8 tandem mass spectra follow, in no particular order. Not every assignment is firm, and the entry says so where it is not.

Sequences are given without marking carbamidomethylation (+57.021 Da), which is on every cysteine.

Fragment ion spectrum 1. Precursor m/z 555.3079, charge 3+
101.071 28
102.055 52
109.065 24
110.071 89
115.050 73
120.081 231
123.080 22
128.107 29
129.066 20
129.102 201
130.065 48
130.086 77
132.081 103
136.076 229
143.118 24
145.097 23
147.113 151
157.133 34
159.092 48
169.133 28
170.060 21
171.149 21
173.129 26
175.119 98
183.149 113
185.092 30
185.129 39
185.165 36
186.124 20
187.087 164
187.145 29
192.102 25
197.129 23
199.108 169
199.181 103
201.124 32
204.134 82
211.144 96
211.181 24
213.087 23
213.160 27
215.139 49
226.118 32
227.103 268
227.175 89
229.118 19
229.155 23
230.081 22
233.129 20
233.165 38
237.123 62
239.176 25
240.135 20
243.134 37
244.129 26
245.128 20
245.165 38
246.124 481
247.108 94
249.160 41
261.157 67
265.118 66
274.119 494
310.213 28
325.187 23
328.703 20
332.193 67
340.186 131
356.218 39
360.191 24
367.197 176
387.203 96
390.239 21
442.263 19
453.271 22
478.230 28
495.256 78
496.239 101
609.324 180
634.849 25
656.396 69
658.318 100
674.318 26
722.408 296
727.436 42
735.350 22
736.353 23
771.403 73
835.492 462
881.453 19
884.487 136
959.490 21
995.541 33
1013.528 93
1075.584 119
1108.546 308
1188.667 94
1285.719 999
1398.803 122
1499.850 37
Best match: YTIPLVGCFRPLAR via the M+1 peak, probability 50%; or EILTDAVSIIGEYLK, probability 10%; or other, probability 40%
Identified fragments (best match): 175.119 = y1 +R; 1075.584 = y9; 1188.667 = y10 +L; 1285.719 = y11 +P; 1398.803 = y12 +I; 1499.850 = y13 +T; 265.118 = b2 +YT; 959.490 = y8-NH3; 634.849 = y11-NH3^2+; 247.108 = b2-H2O; 360.191 = b3-H2O; 237.123 = a2; 310.213 = internal PLV; 120.081 = immonium F; 136.076 = immonium Y

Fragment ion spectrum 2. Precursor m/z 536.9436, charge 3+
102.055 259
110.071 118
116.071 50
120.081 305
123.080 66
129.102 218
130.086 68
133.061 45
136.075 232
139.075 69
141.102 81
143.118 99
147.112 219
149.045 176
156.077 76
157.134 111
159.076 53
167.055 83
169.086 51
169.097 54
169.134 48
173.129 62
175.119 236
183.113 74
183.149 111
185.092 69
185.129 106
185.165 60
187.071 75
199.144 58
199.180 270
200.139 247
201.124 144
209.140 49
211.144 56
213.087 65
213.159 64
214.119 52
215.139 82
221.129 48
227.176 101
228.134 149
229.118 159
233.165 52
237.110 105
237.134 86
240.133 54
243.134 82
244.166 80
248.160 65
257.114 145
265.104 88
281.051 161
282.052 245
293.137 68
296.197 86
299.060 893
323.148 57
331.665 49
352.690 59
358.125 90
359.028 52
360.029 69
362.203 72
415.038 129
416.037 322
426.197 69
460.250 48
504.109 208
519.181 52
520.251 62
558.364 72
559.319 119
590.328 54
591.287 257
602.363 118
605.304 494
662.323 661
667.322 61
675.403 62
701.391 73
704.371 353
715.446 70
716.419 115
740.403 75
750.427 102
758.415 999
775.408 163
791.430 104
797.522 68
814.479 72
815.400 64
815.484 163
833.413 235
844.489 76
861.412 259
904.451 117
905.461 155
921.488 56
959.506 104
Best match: MTTKELELLTEGDK via the M+1 peak, probability 25%; or other, probability 75%
Identified fragments: 147.112 = y1 +K; 662.323 = y6; 331.665 = y6^2+; 775.408 = y7 +L; 904.451 = y8 +E; 591.287 = b5; 704.371 = b6 +L; 352.690 = b6^2+; 833.413 = b7 +E; 129.102 = y1-H2O; 130.086 = y1-NH3; 815.400 = b7-H2O; 102.055 = immonium E; 905.461 = y8 isotope

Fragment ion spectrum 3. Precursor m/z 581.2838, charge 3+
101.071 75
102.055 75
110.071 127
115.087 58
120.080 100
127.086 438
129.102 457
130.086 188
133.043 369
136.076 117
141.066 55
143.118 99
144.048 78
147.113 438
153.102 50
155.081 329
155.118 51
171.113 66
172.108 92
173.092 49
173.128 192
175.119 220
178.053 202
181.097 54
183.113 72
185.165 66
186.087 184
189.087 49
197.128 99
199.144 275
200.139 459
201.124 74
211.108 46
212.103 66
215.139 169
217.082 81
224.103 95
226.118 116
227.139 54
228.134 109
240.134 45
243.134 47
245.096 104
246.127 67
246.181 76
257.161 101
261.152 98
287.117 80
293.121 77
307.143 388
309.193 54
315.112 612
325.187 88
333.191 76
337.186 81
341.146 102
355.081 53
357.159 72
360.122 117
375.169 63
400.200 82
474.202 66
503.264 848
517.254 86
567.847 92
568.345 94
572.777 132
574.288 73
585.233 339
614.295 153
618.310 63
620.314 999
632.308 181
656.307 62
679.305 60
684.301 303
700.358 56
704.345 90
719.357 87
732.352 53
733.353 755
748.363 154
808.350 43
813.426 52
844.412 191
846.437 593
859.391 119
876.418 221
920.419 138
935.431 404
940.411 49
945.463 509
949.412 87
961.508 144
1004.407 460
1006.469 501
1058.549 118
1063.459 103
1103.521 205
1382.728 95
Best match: PM[Oxidation]DPQVITGSHDSTIK, probability 85%; or other, probability 15%
Modified residues: oxidation on M2 | Share of listed intensity explained: 19%
Identified fragments: 147.113 = y1 +K; 700.358 = y6; 844.412 = y8 +GS; 945.463 = y9 +T; 1058.549 = y10 +I; 1382.728 = y13 +PQV; 245.096 = b2 +PM[Oxidation]; 360.122 = b3 +D; 585.233 = b5 +PQ; 684.301 = b6 +V; 129.102 = y1-H2O; 130.086 = y1-NH3; 181.097 = b2-CH4SO; 656.307 = a6; 101.071 = immonium Q; 110.071 = immonium H

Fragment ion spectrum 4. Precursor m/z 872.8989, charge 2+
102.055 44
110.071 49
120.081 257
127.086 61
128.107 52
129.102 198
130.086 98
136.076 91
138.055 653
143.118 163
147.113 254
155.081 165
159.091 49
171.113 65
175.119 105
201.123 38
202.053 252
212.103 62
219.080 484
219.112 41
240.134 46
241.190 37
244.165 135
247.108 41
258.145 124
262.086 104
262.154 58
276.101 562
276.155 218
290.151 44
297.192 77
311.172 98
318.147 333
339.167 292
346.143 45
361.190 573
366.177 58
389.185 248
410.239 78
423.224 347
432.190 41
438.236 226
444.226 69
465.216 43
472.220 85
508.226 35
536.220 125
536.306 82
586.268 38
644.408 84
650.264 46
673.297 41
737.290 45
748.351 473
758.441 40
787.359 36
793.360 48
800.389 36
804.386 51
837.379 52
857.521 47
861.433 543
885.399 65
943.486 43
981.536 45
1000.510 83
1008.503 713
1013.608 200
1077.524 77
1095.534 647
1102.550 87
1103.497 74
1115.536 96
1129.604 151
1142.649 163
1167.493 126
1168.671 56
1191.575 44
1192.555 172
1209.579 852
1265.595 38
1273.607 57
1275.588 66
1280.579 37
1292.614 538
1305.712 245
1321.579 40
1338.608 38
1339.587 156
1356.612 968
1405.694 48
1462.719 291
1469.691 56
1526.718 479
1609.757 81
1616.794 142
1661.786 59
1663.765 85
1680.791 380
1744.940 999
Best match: unassigned

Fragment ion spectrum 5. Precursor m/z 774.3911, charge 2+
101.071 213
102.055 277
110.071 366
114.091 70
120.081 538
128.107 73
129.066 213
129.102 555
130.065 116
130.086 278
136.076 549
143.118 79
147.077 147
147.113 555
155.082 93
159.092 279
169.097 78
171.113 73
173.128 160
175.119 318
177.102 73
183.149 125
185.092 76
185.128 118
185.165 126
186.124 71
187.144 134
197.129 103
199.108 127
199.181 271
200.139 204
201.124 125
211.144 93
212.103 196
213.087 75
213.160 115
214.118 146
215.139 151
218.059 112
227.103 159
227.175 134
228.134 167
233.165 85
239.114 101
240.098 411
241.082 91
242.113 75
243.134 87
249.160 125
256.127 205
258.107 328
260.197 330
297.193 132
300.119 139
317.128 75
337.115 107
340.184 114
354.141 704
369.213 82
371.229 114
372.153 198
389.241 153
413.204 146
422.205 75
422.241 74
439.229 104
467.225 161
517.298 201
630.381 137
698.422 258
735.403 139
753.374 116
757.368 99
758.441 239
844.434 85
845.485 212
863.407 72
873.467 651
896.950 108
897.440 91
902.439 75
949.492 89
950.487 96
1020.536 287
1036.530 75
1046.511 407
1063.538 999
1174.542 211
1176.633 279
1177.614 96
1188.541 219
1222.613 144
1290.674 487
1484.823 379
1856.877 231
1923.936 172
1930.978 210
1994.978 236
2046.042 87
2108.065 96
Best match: EQNLW[Trp->Kynurenin]DQLQELK, probability 90%
Modified residues: oxidation to kynurenine on W5 | Share of listed intensity explained: 41%
Identified fragments: 147.113 = y1 +K; 260.197 = y2 +L; 389.241 = y3 +E; 517.298 = y4 +Q; 630.381 = y5 +L; 758.441 = y6 +Q; 873.467 = y7 +D; 1063.538 = y8 +W[Trp->Kynurenin]; 1176.633 = y9 +L; 1290.674 = y10 +N; 258.107 = b2 +EQ; 372.153 = b3 +N; 129.102 = y1-H2O; 130.086 = y1-NH3; 371.229 = y3-H2O; 1046.511 = y8-NH3; 240.098 = b2-H2O; 241.082 = b2-NH3; 354.141 = b3-H2O; 467.225 = b4-H2O; 102.055 = a1; 101.071 = immonium Q; 159.092 = immonium W

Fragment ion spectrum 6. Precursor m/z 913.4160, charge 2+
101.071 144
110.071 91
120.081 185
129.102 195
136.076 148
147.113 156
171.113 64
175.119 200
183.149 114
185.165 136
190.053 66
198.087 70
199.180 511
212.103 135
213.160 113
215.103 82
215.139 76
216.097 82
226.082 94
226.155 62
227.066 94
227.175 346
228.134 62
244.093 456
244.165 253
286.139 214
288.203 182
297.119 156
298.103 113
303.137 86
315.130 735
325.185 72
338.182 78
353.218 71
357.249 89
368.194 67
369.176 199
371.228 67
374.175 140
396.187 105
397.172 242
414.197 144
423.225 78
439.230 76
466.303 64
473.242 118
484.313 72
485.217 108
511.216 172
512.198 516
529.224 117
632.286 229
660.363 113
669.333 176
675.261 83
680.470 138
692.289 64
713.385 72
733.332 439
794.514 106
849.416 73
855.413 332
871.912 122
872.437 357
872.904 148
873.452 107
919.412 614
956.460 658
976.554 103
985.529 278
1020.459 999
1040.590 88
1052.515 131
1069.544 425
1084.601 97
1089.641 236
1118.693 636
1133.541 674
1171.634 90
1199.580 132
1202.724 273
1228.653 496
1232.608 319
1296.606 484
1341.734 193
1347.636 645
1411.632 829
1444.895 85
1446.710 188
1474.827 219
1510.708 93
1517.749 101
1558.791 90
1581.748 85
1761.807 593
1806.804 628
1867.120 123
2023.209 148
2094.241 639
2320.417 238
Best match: QDAVDYLTWTFM[Oxidation]YR via the M+1 peak, probability 98%
Modified residues: oxidation on M12 | Share of listed intensity explained: 52%
Identified fragments: 175.119 = y1 +R; 338.182 = y2 +Y; 485.217 = y3 +M[Oxidation]; 632.286 = y4 +F; 733.332 = y5 +T; 919.412 = y6 +W; 1020.459 = y7 +T; 1133.541 = y8 +L; 1296.606 = y9 +Y; 1411.632 = y10 +D; 1510.708 = y11 +V; 1581.748 = y12 +A; 244.093 = b2 +QD; 315.130 = b3 +A; 414.197 = b4 +V; 529.224 = b5 +D; 692.289 = b6 +Y; 669.333 = y5-CH4SO; 855.413 = y6-CH4SO; 956.460 = y7-CH4SO; 1069.544 = y8-CH4SO; 1232.608 = y9-CH4SO; 1347.636 = y10-CH4SO; 1446.710 = y11-CH4SO; 1517.749 = y12-CH4SO; 226.082 = b2-H2O; 227.066 = b2-NH3; 297.119 = b3-H2O; 298.103 = b3-NH3; 396.187 = b4-H2O; 397.172 = b4-NH3; 511.216 = b5-H2O; 512.198 = b5-NH3; 675.261 = b6-NH3; 101.071 = a1; 216.097 = a2; 286.139 = internal DAV; 120.081 = immonium F; 136.076 = immonium Y

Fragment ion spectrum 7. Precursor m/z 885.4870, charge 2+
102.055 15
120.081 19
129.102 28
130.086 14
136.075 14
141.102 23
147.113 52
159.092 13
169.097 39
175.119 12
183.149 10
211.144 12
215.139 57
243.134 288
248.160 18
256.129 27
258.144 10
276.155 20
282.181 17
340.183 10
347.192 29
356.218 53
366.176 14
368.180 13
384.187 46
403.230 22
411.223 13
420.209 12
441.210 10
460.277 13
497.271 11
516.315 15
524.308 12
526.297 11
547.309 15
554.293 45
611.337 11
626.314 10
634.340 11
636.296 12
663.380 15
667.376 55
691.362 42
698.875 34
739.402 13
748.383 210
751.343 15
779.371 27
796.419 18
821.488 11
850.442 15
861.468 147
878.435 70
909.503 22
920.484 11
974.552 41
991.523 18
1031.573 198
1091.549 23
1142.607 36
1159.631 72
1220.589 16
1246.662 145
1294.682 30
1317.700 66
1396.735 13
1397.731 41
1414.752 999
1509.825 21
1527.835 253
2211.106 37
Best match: IELPASQGLIGGSSLAEK, probability 75%; or other, probability 25%
Identified fragments: 147.113 = y1 +K; 276.155 = y2 +E; 347.192 = y3 +A; 460.277 = y4 +L; 547.309 = y5 +S; 634.340 = y6 +S; 691.362 = y7 +G; 748.383 = y8 +G; 861.468 = y9 +I; 974.552 = y10 +L; 1031.573 = y11 +G; 1159.631 = y12 +Q; 1246.662 = y13 +S; 1317.700 = y14 +A; 1414.752 = y15 +P; 1527.835 = y16 +L; 243.134 = b2 +IE; 356.218 = b3 +L; 524.308 = b5 +PA; 611.337 = b6 +S; 739.402 = b7 +Q; 796.419 = b8 +G; 909.503 = b9 +L; 129.102 = y1-H2O; 130.086 = y1-NH3; 258.144 = y2-H2O; 1142.607 = y12-NH3; 1396.735 = y15-H2O; 1397.731 = y15-NH3; 698.875 = y15-H2O^2+; 1509.825 = y16-H2O; 215.139 = a2; 141.102 = internal PA-CO; 169.097 = internal PA; 183.149 = internal LP-CO; 211.144 = internal LP; 256.129 = internal PAS; 282.181 = internal LPA; 384.187 = internal PASQ; 411.223 = internal ELPA; 441.210 = internal PASQG; 554.293 = internal PASQGL; 102.055 = immonium E

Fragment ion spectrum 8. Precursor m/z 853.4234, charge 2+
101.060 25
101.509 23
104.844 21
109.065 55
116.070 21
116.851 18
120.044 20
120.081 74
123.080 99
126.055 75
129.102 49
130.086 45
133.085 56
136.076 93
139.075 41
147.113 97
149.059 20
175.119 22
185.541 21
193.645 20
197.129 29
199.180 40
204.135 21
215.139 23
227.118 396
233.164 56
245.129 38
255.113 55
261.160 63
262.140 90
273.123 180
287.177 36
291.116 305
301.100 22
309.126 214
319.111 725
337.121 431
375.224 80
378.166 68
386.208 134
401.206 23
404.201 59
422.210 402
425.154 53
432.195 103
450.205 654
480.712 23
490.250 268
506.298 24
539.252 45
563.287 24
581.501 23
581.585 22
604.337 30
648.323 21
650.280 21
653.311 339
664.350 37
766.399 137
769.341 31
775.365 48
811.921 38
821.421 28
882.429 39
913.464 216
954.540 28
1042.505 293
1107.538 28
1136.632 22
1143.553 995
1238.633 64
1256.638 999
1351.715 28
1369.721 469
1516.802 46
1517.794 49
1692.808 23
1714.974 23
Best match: [Acetyl]-M[Oxidation]FLLTEFIYDLDK, probability 80%; or other, probability 20%
Identified fragments: 147.113 = y1 +K; 262.140 = y2 +D; 375.224 = y3 +L; 490.250 = y4 +D; 653.311 = y5 +Y; 766.399 = y6 +I; 913.464 = y7 +F; 1042.505 = y8 +E; 1143.553 = y9 +T; 1256.638 = y10 +L; 1369.721 = y11 +L; 1516.802 = y12 +F; 337.121 = b2 +[Acetyl]-M[Oxidation]F; 450.205 = b3 +L; 563.287 = b4 +L; 129.102 = y1-H2O; 130.086 = y1-NH3; 1238.633 = y10-H2O; 1351.715 = y11-H2O; 273.123 = b2-CH4SO; 319.111 = b2-H2O; 386.208 = b3-CH4SO; 432.195 = b3-H2O; 775.365 = b6-H2O; 309.126 = a2; 422.210 = a3; 821.421 = parent-CH4SO^2+; 197.129 = internal LT-H2O; 215.139 = internal LT; 233.164 = internal FL-CO; 261.160 = internal FL; 378.166 = internal TEF; 539.252 = internal FIYD; 120.081 = immonium F; 136.076 = immonium Y; 1517.794 = y12 isotope

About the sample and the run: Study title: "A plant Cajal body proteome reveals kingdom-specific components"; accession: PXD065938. The specimen is from Nicotiana benthamiana. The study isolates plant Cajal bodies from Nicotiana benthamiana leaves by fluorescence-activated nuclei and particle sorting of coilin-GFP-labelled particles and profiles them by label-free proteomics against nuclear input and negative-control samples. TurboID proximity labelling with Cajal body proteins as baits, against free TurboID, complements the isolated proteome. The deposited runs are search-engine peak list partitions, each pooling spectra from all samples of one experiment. The digest was prepared with trypsin. Fragment m/z values are singly charged equivalents where a charge could be assigned, and as recorded otherwise.